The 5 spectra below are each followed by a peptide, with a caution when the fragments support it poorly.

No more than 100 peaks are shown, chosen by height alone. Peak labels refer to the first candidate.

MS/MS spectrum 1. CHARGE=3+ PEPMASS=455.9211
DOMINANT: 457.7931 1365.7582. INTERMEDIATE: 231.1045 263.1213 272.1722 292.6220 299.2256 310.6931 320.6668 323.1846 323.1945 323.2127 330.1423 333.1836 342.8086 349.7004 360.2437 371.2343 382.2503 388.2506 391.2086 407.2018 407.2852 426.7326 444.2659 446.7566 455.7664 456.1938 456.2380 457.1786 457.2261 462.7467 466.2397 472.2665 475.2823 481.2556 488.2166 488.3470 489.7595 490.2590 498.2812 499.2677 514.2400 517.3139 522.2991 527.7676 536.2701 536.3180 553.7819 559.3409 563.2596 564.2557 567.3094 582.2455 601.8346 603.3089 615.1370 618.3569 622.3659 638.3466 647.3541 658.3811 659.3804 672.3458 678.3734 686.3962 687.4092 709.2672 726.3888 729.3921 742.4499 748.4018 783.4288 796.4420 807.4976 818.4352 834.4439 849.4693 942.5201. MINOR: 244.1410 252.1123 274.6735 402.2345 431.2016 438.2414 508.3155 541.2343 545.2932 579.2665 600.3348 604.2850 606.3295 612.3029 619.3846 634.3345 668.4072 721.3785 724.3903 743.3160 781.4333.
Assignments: y3 = 388.2506; y4 = 517.3139; y7 = 818.4352; y9 2+ = 522.2991; b2 = 323.1846; b4 2+ = 274.6735; b5 = 619.3846; b7 = 849.4693; b8 2+ = 489.7595; b9 2+ = 553.7819; y3-NH3 = 371.2343; y6-H2O = 729.3921; y10-NH3 2+ = 606.3295; b3-H2O = 402.2345; b8-NH3 2+ = 481.2556; precursor = 1365.7582; b8 2+ iso1 = 490.2590
Possible identities:
- HK[Carbamidomethyl]PKATEEQLK - very weak
- H[Carbamidomethyl]KPKATEEQLK - very weak
Too few site-determining ions to place the modification firmly.

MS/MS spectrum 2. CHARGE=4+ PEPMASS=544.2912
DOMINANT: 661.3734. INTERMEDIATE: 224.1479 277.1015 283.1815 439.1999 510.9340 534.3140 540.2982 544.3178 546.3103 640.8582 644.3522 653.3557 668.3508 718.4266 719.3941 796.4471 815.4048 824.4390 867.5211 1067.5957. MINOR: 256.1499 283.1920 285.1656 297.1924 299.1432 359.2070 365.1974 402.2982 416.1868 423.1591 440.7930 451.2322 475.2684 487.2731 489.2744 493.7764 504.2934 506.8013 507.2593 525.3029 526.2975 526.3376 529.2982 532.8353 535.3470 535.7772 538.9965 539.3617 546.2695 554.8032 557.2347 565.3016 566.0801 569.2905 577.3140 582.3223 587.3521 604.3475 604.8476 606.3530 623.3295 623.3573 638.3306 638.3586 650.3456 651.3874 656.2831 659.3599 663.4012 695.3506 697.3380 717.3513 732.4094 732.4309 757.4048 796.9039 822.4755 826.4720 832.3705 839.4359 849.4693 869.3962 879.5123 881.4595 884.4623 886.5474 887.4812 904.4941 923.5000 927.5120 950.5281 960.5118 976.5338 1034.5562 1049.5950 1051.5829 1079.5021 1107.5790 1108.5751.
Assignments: y5 = 604.3475; y6 = 661.3734; y7 = 824.4390; y9 = 1107.5790; y15 2+ = 839.4359; b11 = 1067.5957; b14 2+ = 757.4048; y6-NH3 = 644.3522; b11-H2O = 1049.5950; b11-H2O 2+ = 525.3029; internal-YGSD = 423.1591; y9 iso1 = 1108.5751
Possible identities:
- TVAKPK[Carbamidomethyl]GPSGSPWYGSDRVK - very weak
- [Carbamidomethyl]-TVAKPKGPSGSPWYGSDRVK - very weak
Too few site-determining ions to place the modification firmly.

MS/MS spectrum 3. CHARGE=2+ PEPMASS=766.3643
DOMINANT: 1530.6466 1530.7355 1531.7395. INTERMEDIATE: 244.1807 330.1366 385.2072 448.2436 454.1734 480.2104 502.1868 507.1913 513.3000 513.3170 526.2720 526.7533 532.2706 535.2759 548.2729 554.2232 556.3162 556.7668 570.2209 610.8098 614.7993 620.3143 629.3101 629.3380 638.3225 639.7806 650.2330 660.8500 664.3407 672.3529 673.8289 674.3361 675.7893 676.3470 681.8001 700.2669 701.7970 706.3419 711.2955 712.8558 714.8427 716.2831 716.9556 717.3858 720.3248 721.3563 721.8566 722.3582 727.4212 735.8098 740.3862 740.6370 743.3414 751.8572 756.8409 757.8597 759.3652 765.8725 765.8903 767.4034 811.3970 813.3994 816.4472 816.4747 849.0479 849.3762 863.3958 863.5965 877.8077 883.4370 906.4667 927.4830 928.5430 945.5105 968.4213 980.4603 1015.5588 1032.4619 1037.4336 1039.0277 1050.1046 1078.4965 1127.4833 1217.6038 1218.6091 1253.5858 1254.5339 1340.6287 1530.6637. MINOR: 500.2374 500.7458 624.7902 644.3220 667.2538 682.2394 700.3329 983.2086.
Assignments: y5 = 532.2706; y7 = 717.3858; y8 = 816.4472; y9 = 945.5105; y12 = 1217.6038; y13 2+ = 673.8289; b7 = 716.2831; b10 2+ = 500.7458; b12 2+ = 614.7993; b13 2+ = 664.3407; y9-H2O = 927.4830; y14-H2O 2+ = 700.3329; b6-NH3 = 570.2209; b11-H2O 2+ = 548.2729; b14-H2O 2+ = 712.8558; precursor-NH3 2+ = 757.8597; precursor = 1531.7395; y13 2+ iso1 = 674.3361
Possible identities:
- NAESNAEVKGLDVDA - moderate

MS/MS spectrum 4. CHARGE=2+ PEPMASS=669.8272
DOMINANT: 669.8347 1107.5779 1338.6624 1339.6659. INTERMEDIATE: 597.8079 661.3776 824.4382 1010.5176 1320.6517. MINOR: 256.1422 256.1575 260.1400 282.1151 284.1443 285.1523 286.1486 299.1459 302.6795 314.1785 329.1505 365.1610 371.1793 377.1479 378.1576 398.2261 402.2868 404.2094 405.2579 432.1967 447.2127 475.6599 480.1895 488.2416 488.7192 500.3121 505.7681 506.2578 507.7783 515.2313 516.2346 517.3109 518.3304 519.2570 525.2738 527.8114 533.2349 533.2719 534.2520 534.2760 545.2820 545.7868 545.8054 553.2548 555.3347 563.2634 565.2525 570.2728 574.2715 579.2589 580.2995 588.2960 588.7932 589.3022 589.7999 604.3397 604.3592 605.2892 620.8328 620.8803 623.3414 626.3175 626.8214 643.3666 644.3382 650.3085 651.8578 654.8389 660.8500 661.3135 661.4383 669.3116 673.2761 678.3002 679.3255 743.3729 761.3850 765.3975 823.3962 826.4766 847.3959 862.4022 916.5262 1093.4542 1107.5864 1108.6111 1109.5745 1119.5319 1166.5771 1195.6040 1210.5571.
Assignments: y3 = 402.2868; y4 = 517.3109; y5 = 604.3397; y6 = 661.3776; y7 = 824.4382; y8 = 1010.5176; y8 2+ = 505.7681; y9 = 1107.5779; y10 2+ = 597.8079; y11 2+ = 626.3175; b4 = 329.1505; b5 = 515.2313; b6 = 678.3002; y6-H2O = 643.3666; y6-NH3 = 644.3382; y7-NH3 2+ = 404.2094; y9-H2O 2+ = 545.2820; y10-H2O 2+ = 588.7932; precursor-NH3 2+ = 661.3135; precursor 2+ = 669.8347; precursor = 1338.6624; internal-SPW = 371.1793; y9-H2O 2+ iso1 = 545.7868; y11 2+ iso1 = 626.8214; precursor iso1 = 1339.6659
Possible identities:
- SGSPWYGSDRVK - very strong
Elemental formula: C59H87N17O19
Bonds covered: 9 of 11
Order taken from the database: R10-K12

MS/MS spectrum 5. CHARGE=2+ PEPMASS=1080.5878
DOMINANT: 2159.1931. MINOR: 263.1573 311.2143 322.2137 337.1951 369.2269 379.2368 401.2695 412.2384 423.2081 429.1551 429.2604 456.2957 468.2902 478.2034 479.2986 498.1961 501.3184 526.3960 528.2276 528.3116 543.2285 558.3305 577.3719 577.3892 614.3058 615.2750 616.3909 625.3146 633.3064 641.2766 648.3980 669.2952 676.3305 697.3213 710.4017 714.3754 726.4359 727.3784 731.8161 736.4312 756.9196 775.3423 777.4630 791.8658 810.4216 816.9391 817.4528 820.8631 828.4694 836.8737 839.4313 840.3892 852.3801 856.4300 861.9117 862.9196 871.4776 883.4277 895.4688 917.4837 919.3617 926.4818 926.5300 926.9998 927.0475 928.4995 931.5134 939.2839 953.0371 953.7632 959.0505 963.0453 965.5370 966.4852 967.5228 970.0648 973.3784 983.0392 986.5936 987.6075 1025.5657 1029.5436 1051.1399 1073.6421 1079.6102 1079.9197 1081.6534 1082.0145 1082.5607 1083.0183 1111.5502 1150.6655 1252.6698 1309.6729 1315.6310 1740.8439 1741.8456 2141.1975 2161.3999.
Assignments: -
Possible identities: no peptide assigned

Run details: Species of origin: Arabidopsis thaliana. The sample: material: seedlings; time: 10 days; extract: anti-GFP immunoprecipitation. Digest: trypsin. Instrument used: timsTOF Pro. Fragmentation used: CID.